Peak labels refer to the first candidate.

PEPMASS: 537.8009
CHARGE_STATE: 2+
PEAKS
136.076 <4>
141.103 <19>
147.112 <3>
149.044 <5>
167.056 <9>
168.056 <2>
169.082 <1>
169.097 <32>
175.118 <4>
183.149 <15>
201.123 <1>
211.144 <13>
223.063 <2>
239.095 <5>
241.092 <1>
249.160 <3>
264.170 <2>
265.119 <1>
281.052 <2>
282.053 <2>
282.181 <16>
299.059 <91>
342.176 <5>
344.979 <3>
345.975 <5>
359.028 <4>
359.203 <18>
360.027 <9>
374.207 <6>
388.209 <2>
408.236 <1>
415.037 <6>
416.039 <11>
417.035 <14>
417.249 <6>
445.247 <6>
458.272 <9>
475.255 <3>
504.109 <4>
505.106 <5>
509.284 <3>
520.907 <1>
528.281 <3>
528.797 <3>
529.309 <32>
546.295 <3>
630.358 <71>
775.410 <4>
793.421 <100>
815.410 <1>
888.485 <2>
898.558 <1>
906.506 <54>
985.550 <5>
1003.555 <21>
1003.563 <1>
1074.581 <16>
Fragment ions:
  175.118 y1+
  359.203 y3+
  458.272 y4+
  529.309 y5+
  630.358 y6+
  793.421 y7+
  906.506 y8+
  1003.555 y9+
  169.097 b2+
  282.181 b3+
  445.247 b4+
  546.295 b5+
  342.176 y3-NH3+
  775.410 y7-H2O+
  388.209 y7-H2O++
  985.550 y9-H2O+
  264.170 b3-H2O+
  528.281 b5-H2O+
  141.103 a2+
  417.249 a4+
  528.797 parent-H2O++
  183.149 int(PL-CO)
  211.144 int(PL)
  265.119 int(YT)
  374.207 int(PLY)
  475.255 int(PLYT)
  136.076 Imm-Y
Rank 1: APLYTAVPSR, 99%
Molecular formula: C49H79N13O14 | Calculated mass: 1073.5869 Da | Explained intensity: 68% | Backbone bonds with an ion: 8 of 9 | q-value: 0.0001 | Observed mass: 1073.587 Da | Order not fixed by the main ion series: P8-S9

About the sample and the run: Species in the dataset: Spodoptera frugiperda and Trichoplusia ni. Conditions of this sample: strain: High Five; material: cells; extract: tryptic peptides, high pH reversed-phase prefractionated; method: MaxQuant Andromeda peak list, HCD FTMS. Proteolysis: trypsin. Multiply charged fragments may be listed at their singly charged m/z, since the data were charge-deconvoluted.